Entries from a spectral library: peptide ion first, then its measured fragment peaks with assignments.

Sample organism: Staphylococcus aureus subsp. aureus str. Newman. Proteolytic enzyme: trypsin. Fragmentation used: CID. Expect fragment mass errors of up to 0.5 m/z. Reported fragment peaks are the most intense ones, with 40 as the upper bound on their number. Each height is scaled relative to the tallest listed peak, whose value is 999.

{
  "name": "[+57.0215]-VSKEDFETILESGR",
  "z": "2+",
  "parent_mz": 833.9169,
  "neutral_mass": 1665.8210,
  "mass": [319.16, 448.30, 501.30, 561.31, 616.30, 674.39, 703.71, 712.46, 719.72, 720.47, 728.13, 746.82, 751.64, 756.08, 767.05, 775.50, 776.55, 780.70, 798.26, 801.74, 811.47, 812.41, 815.65, 816.55, 818.89, 821.66, 824.82, 825.49, 904.48, 1051.61, 1052.58, 1088.73, 1164.69, 1166.67, 1167.68, 1295.65, 1296.72, 1348.60, 1423.81, 1510.81],
  "intensity": [134, 182, 159, 467, 210, 238, 130, 999, 143, 128, 130, 243, 166, 583, 122, 427, 128, 163, 193, 140, 229, 187, 518, 239, 231, 159, 621, 120, 388, 614, 140, 149, 124, 765, 167, 899, 241, 167, 256, 145],
  "ion": ["y(3)", "y(4)", "b(4)", "y(5)", "b(5)", "y(6)", "", "y(12)(2+)", "", "", "", "b(13)(2+) or y(13)-H2O(2+)", "", "y(13)(2+)", "", "y(7)", "y(7) isotope", "", "", "", "", "", "", "", "", "", "p-H2O(2+)", "", "y(8)", "y(9)", "y(9) isotope", "", "", "y(10)", "y(10) isotope", "y(11)", "y(11) isotope", "b(11)", "y(12)", "y(13)"]
}
Certainty: 90%

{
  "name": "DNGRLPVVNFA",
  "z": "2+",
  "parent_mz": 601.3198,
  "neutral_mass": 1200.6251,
  "mass": [234.11, 237.13, 262.18, 351.16, 420.33, 433.26, 443.24, 450.25, 474.73, 483.30, 507.29, 533.41, 534.40, 539.50, 542.78, 543.74, 544.50, 548.17, 556.71, 557.44, 574.59, 578.83, 583.39, 584.38, 592.18, 592.85, 646.37, 668.27, 732.52, 752.43, 759.50, 778.36, 787.20, 808.73, 809.54, 834.87, 835.58, 851.54, 948.55, 965.59],
  "intensity": [56, 45, 56, 74, 26, 43, 22, 55, 37, 92, 37, 30, 54, 67, 134, 26, 18, 212, 999, 52, 26, 25, 126, 82, 166, 62, 124, 27, 18, 230, 20, 21, 37, 56, 21, 49, 40, 367, 22, 179],
  "ion": ["", "y(2)", "", "y(3)", "", "y(4)-NH3", "b(4)", "y(4)", "", "b(9)(2+)", "", "", "", "", "", "", "", "", "b(10)(2+)", "", "", "", "", "", "p-H2O(2+)", "", "y(6)", "", "", "b(7)", "y(7)", "", "", "", "", "", "", "b(8)", "b(9)-NH3", "b(9)"]
}
Certainty: 99%